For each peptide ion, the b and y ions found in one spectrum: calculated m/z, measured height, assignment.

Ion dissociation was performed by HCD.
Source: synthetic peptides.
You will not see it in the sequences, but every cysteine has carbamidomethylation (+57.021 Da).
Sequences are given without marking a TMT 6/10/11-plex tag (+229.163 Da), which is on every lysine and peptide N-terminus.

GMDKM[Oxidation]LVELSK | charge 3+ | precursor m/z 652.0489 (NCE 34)
287.192	80	b(1)
376.276	569	y(1)
418.232	110	b(2)
445.762	250	b(4)++
463.308	549	y(2)
519.280	290	b(5)++
533.259	999	b(3)
575.822	360	b(6)++
576.392	529	y(3)
625.356	589	b(7)++
689.877	430	b(8)++
705.434	809	y(4)
711.444	360	y(8)++
746.419	110	b(9)++
789.935	120	b(10)++
804.503	350	y(5)
890.517	190	b(4)
917.587	140	y(6)

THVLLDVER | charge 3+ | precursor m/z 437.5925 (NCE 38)
175.119	250	y(1)
234.642	190	b(2)++
284.176	80	b(3)++
304.162	40	y(2)
331.218	230	b(1)
340.718	20	b(4)++
403.230	320	y(3)
454.774	20	b(6)++
468.277	999	b(2)
518.257	230	y(4)
567.345	160	b(3)
631.341	280	y(5)
680.429	20	b(4)
744.425	200	y(6)
843.493	20	y(7)

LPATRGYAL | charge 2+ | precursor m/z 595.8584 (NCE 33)
132.102	40	y(1)
203.139	100	y(2)
343.254	999	b(1)
384.750	150	b(5)++
413.261	30	b(6)++
424.735	40	y(8)++
494.793	50	b(7)++
511.344	50	b(3)
530.311	130	b(8)++
579.325	20	y(5)
612.392	60	b(4)
680.373	10	y(6)
848.462	869	y(8)

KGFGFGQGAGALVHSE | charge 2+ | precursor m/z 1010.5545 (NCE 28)
235.092	20	y(2)
372.151	739	y(3)
471.220	160	y(4)
584.304	90	y(5)
587.428	160	b(1)
619.358	20	b(8)++
654.877	60	b(9)++
655.341	40	y(6)
683.388	70	b(10)++
712.362	80	y(7)
718.906	420	b(11)++
775.448	709	b(12)++
783.400	30	y(8)
791.518	40	b(3)
824.982	999	b(13)++
840.421	70	y(9)
893.512	839	b(14)++
937.028	400	b(15)++
995.608	60	b(5)
1025.501	30	y(11)
1052.629	30	b(6)
1180.688	70	b(7)
1308.746	70	b(9)
1433.681	30	y(15)
1436.805	70	b(11)
1549.889	130	b(12)
1648.958	180	b(13)

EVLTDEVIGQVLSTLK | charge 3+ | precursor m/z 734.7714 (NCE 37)
376.276	669	y(1)
458.281	100	b(2)
489.360	410	y(2)
571.365	110	b(3)
590.407	210	y(3)
672.413	110	b(4)
677.440	549	y(4)
787.440	240	b(5)
790.524	679	y(5)
889.592	100	y(6)
916.482	989	b(6)
1015.551	999	b(7)
1074.672	100	y(8)
1128.635	140	b(8)
1185.656	130	b(9)

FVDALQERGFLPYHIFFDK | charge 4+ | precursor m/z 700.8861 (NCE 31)
376.276	130	y(1)
491.303	130	y(2)
518.295	50	y(6)++
591.334	70	b(3)
635.007	420	b(14)+++
638.371	300	y(3)
648.353	20	y(8)++
662.371	10	b(4)
672.702	160	b(15)+++
696.877	80	b(10)++
721.724	80	b(16)+++
737.404	20	y(16)+++
753.419	270	b(11)++
770.747	20	b(17)+++
775.455	10	b(5)
785.440	669	y(4)
801.946	60	b(12)++
809.090	30	b(18)+++
883.477	999	b(13)++
884.990	110	y(12)++
898.524	210	y(5)
952.007	130	b(14)++
1035.583	10	y(6)

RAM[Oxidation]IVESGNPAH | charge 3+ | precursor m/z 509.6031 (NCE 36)
156.077	999	y(1)
227.114	40	y(2)
324.167	80	y(3)
408.752	30	b(5)++
473.273	60	b(6)++
516.789	60	b(7)++
545.300	230	b(8)++
582.263	20	y(6)
602.321	839	b(9)++
650.848	60	b(10)++
686.366	40	b(11)++
711.306	10	y(7)
1089.592	30	b(8)
1203.635	90	b(9)

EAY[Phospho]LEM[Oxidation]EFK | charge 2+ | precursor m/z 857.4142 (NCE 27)
359.213	989	b(1)
376.276	999	y(1)
430.250	390	b(2)
523.344	739	y(2)
652.387	280	y(3)
673.280	340	b(3)
799.422	340	y(4)
915.406	470	b(5)
928.465	90	y(5)
1041.549	130	y(6)
1062.442	80	b(6)
1191.484	120	b(7)
1284.578	70	y(7)
1355.616	170	y(8)

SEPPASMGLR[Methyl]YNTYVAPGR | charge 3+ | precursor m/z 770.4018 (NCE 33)
175.119	250	y(1)
317.202	200	b(1)
329.193	250	y(3)
400.230	180	y(4)
446.245	829	b(2)
499.299	80	y(5)
543.298	50	b(3)
635.345	80	b(10)++
662.362	110	y(6)
711.387	80	b(5)
756.393	220	y(13)++
763.410	160	y(7)
798.419	150	b(6)
824.422	90	b(13)++
877.453	160	y(8)
883.954	110	y(16)++
905.953	170	b(14)++
932.480	999	y(17)++
955.488	240	b(15)++
986.481	90	b(8)
991.006	450	b(16)++
997.002	80	y(18)++
1040.516	350	y(9)
1068.043	280	b(18)++
1099.566	80	b(9)

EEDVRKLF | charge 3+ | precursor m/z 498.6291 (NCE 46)
166.086	40	y(1)
279.170	10	y(2)
359.213	250	b(1)
396.768	20	y(4)++
429.730	30	b(5)++
446.303	320	y(5)++
488.255	330	b(2)
603.282	999	b(3)
636.428	120	y(3)
702.351	60	b(4)
858.452	50	b(5)

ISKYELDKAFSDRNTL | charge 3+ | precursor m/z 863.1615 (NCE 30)
343.254	220	b(1)
430.286	60	b(2)
503.294	709	y(4)
540.329	180	b(5)++
596.871	40	b(6)++
618.321	40	y(5)
640.862	999	y(9)++
654.384	350	b(7)++
698.375	70	y(10)++
705.353	80	y(6)
754.917	150	y(11)++
787.544	80	b(3)
833.013	170	b(8)++
852.421	120	y(7)
868.532	80	b(9)++
900.970	40	y(13)++
923.458	110	y(8)
950.608	30	b(4)
985.582	40	b(11)++
1043.095	310	b(12)++
1079.650	90	b(5)
1123.115	160	y(15)++
1192.734	40	b(6)
1280.716	140	y(9)
1307.761	280	b(7)

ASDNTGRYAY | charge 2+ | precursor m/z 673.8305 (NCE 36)
182.081	241	y(1)
253.118	207	y(2)
301.207	310	b(1)
388.239	138	b(2)
416.182	34	y(3)
466.243	792	b(7)++
503.266	999	b(3)
547.775	172	b(8)++
572.283	69	y(4)
583.294	241	b(9)++
617.309	379	b(4)
629.304	103	y(5)
718.357	207	b(5)
730.352	103	y(6)
775.378	241	b(6)
844.395	861	y(7)
959.422	103	y(8)
1046.454	310	y(9)

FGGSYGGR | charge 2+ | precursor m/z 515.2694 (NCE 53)
175.119	999	y(1)
232.140	102	y(2)
289.162	166	y(3)
377.239	218	b(1)
434.260	230	b(2)
452.225	115	y(4)
491.282	525	b(3)
539.257	64	y(5)
578.314	435	b(4)
596.279	51	y(6)
653.300	141	y(7)
741.377	38	b(5)
798.398	26	b(6)